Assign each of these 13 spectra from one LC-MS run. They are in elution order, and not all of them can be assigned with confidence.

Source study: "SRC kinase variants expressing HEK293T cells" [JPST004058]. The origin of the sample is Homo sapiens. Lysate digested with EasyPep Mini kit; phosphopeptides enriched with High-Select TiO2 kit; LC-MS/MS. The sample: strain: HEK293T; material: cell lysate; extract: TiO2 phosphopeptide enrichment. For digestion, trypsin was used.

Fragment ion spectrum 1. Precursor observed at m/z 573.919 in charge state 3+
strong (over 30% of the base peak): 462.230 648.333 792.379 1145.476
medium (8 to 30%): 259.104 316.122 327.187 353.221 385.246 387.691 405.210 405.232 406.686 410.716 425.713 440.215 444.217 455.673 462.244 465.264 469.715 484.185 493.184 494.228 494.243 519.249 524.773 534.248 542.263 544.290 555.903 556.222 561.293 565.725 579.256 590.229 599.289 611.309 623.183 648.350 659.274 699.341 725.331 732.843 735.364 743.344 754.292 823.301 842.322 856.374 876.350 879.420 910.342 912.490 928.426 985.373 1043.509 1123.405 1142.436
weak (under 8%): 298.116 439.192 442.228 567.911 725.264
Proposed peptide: RTNS(ph)TGGSSGSSVGGGSGK
Match confidence: 0.55
Could also be: RTNST(ph)GGSSGSSVGGGSGK 0.25; RT(ph)NSTGGSSGSSVGGGSGK 0.15
Peak identities (best match): 259.10 (int(GGGS)) | 387.69 (y10-H2O^2) | 405.21 (y5) | 440.22 (y11^2) | 444.22 (y6-H2O) | 455.67 (b9-H2O^2) | 462.23 (y6) | 484.19 (b10-H2O^2) | 493.18 (b10^2) | 542.26 (b5-H3PO4) | 561.29 (y7) | 567.91 (precursor-H2O^3) | 599.29 (b6-H3PO4) | 648.33 (y8) | 735.36 (y9) | 743.34 (b8-H3PO4) | 754.29 (b7) | 792.38 (y10) | 823.30 (b8-H2O) | 879.42 (y11) | 910.34 (b9-H2O) | 985.37 (b10)

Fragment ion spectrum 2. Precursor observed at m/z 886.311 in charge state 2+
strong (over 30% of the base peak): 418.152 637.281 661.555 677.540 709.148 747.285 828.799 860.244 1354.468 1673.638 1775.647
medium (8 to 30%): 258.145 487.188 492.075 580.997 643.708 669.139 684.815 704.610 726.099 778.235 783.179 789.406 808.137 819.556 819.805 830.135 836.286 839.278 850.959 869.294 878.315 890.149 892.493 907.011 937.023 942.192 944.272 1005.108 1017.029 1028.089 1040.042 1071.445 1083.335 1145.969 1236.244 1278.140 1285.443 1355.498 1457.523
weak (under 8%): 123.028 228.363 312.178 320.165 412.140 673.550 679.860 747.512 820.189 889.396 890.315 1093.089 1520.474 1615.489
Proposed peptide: DQENHY(ph)TDRDY(ph)R
Match confidence: 0.90
Peak identities: 418.15 (y2) | 487.19 (b4) | 819.81 (y11-H2O^2) | 828.80 (y11^2) | 1083.34 (b8) | 1285.44 (y8) | 1354.47 (b10)

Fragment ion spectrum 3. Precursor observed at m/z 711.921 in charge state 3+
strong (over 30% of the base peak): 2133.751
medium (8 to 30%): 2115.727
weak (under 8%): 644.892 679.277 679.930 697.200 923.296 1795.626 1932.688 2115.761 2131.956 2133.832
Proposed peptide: SNHY(ph)DPEEDEEY(ph)YRK
Match confidence: 0.45
Could also be: SNHY(ph)DPEEDEEYY(ph)RK 0.40
Peak identities (best match): 644.89 (y13^3) | 697.20 (b5) | 923.30 (b7) | 1795.63 (y12) | 1932.69 (y13) | 2133.75 (precursor)

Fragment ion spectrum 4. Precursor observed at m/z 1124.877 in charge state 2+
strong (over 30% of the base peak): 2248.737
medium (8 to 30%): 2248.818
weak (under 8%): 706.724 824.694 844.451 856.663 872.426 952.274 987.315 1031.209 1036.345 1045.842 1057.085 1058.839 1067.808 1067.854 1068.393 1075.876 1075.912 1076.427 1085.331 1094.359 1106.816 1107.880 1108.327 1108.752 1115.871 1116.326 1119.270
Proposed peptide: HSC(cam)S(ph)PMGDGDPEAMEES(ph)PR
Match confidence: 0.45
Could also be: HS(ph)C(cam)SPMGDGDPEAMEES(ph)PR 0.15; none of these 0.40
Peak identities (best match): 952.27 (b8) | 1075.88 (precursor-H3PO4^2) | 1115.87 (precursor-H2O^2) | 2248.74 (precursor)

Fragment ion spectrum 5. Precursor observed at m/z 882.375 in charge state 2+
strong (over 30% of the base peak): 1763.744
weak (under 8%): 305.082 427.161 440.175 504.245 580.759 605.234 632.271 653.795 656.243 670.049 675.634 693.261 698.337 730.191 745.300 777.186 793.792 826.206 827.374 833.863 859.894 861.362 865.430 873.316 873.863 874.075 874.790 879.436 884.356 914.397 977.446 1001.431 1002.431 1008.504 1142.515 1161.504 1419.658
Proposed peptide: YT(ph)LFSASSEGQNHSR
Match confidence: 0.60
Could also be: Y(ph)TLFSASSEGQNHSR 0.25
Peak identities (best match): 605.23 (b4) | 653.80 (y12^2) | 698.34 (y6) | 745.30 (b6-H2O) | 827.37 (y7) | 873.86 (precursor-NH3^2) | 914.40 (y8) | 1001.43 (y9) | 1419.66 (y13) | 1763.74 (precursor)

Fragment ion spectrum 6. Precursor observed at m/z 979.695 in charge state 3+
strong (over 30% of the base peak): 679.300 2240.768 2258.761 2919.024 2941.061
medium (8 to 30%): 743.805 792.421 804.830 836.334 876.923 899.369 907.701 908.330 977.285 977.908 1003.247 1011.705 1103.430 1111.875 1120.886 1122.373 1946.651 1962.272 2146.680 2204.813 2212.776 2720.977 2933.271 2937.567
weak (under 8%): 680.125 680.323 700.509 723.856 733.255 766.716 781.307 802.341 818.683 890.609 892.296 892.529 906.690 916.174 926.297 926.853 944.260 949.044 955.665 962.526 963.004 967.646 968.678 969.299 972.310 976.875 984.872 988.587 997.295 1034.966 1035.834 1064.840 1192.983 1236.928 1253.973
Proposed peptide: DTSENADGQS(ph)DENKDDY(ph)TIPDEYR
Match confidence: 0.55
Could also be: DTS(ph)ENADGQSDENKDDY(ph)TIPDEYR 0.10; DTSENADGQSDENKDDY(ph)T(ph)IPDEYR 0.10; DT(ph)SENADGQSDENKDDY(ph)TIPDEYR 0.05; none of these 0.20
Peak identities (best match): 679.30 (y5) | 733.26 (b7) | 804.83 (y12^2) | 892.30 (b16-H2O^2) | 926.85 (y14^2) | 1064.84 (b18-NH3^2) | 1120.89 (b19-H2O^2) | 1946.65 (b17-H3PO4) | 2204.81 (y17) | 2240.77 (b19-H2O) | 2258.76 (b19) | 2720.98 (y22)

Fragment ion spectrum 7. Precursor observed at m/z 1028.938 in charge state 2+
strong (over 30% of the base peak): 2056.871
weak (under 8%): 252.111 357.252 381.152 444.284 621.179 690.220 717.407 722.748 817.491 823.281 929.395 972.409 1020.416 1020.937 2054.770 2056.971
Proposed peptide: NHS(ph)DSSTSESEVSSVSPLK
Match confidence: 0.35
Could also be: NHSDS(ph)STSESEVSSVSPLK 0.20; NHSDSSTSES(ph)EVSSVSPLK 0.10; NHSDSSTS(ph)ESEVSSVSPLK 0.10; none of these 0.25
Peak identities (best match): 252.11 (b2) | 357.25 (y3) | 444.28 (y4) | 621.18 (b5)

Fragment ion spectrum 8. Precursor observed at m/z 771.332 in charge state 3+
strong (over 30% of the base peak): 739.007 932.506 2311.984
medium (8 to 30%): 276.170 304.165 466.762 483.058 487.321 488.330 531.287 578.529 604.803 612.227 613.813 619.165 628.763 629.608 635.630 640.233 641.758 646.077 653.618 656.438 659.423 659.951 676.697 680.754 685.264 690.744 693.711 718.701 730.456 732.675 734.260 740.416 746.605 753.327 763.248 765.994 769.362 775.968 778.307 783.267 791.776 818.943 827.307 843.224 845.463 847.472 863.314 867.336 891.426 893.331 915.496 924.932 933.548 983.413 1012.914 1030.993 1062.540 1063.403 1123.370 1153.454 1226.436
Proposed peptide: TGSTS(ph)SKEDDYESDAATIVQK
Match confidence: 0.35
Could also be: TGSTSS(ph)KEDDYESDAATIVQK 0.30; T(ph)GSTSSKEDDYESDAATIVQK 0.05; TGS(ph)TSSKEDDYESDAATIVQK 0.05; none of these 0.25
Peak identities (best match): 466.76 (y9^2) | 487.32 (y4) | 531.29 (y10^2) | 641.76 (b12-H3PO4^2) | 685.26 (b13-H3PO4^2) | 690.74 (b12^2) | 730.46 (y7) | 734.26 (b13^2) | 778.31 (b15-H3PO4^2) | 783.27 (b14-NH3^2) | 791.78 (b14^2) | 827.31 (b15^2) | 845.46 (y8) | 915.50 (y9-NH3) | 932.51 (y9) | 983.41 (y17^2) | 1153.45 (b11-H3PO4) | 2311.98 (precursor)

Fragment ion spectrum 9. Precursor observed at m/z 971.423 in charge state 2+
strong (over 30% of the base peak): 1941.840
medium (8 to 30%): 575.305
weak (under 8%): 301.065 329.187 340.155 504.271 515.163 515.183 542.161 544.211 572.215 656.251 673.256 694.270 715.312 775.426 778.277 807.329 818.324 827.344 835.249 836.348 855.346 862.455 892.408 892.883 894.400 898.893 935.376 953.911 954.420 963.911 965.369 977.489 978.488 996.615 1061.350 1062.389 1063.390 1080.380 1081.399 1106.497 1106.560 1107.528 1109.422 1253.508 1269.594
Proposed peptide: ASIGY(ph)TYEDSTVAEVEK
Match confidence: 0.99
Peak identities: 329.19 (b4) | 504.27 (y4) | 572.22 (b5) | 575.31 (y5) | 673.26 (b6) | 775.43 (y7) | 807.33 (y13^2) | 818.32 (b7-H2O) | 827.34 (y14-NH3^2) | 862.46 (y8) | 965.37 (b8) | 977.49 (y9) | 1062.39 (b9-H2O) | 1063.39 (b9-H2O isotope) | 1080.38 (b9) | 1269.59 (y11) | 1941.84 (precursor)

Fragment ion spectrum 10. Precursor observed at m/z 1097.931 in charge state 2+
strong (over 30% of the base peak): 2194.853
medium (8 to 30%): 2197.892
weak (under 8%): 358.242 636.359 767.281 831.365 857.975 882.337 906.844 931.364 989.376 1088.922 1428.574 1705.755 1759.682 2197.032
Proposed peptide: AFTHTAQY(ph)DEAISDY(ph)FR
Match confidence: 0.30
Could also be: AFTHTAQY(ph)DEAIS(ph)DYFR 0.20; none of these 0.50
Peak identities (best match): 767.28 (y5) | 1088.92 (precursor-H2O^2) | 1428.57 (b12) | 2194.85 (precursor)

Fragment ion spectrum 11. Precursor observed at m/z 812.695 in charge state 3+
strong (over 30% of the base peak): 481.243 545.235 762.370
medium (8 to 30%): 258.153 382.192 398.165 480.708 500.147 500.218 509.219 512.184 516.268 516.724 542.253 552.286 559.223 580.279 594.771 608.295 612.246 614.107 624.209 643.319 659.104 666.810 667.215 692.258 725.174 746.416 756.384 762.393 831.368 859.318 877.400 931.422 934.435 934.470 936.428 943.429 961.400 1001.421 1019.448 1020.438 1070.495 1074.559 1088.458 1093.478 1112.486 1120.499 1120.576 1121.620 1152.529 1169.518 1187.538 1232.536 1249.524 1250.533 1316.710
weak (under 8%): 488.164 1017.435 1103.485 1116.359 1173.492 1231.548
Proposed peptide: GATGATTTIY(ph)AVEADGDPNAGFEK
Match confidence: 0.85
Could also be: none of these 0.15
Peak identities: 398.17 (int(DPNA)) | 516.72 (y10-NH3^2) | 542.25 (b7-H2O) | 756.38 (b9-H2O) | 762.37 (y7) | 877.40 (y8) | 934.44 (y9) | 1017.44 (b10) | 1088.46 (b11) | 1103.49 (y11-NH3) | 1120.50 (y11) | 1169.52 (b12-H2O) | 1187.54 (b12) | 1249.52 (y12) | 1250.53 (y12 isotope)

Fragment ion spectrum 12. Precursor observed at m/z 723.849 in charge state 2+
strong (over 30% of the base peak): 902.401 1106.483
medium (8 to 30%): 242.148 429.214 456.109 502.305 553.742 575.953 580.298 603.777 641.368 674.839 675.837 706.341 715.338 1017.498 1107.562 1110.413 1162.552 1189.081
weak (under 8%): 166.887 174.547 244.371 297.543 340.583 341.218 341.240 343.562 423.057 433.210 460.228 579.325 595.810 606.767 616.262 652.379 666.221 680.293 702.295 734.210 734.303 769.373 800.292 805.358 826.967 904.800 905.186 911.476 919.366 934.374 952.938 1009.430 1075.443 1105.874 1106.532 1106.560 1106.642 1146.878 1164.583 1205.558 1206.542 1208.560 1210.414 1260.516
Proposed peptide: IQVPDY(ph)YDIIK
Match confidence: 0.45
Could also be: IQVPDYY(ph)DIIK 0.40; none of these 0.15
Peak identities (best match): 242.15 (b2) | 341.22 (b3) | 553.74 (y8^2) | 715.34 (precursor-NH3^2) | 734.21 (int(PDY(ph)YD)) | 1009.43 (y7) | 1106.48 (y8) | 1205.56 (y9)

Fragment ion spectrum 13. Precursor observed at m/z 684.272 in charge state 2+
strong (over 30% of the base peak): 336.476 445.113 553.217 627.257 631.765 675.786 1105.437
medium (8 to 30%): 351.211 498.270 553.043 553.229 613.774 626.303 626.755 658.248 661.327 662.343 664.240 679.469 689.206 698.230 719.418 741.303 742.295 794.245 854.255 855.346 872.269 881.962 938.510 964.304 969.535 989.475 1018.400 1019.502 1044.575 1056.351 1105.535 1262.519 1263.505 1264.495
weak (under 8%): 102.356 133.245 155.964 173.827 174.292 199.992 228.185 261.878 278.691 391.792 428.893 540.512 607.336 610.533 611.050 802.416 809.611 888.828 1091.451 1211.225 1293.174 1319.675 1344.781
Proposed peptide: DFSYNY(ph)FGFK
Match confidence: 0.95
Peak identities: 498.27 (y4) | 553.23 (y8^2) | 626.76 (y9^2) | 627.26 (y9^2 isotope) | 741.30 (y5) | 855.35 (y6) | 1018.40 (y7) | 1056.35 (b8-H2O) | 1105.44 (y8)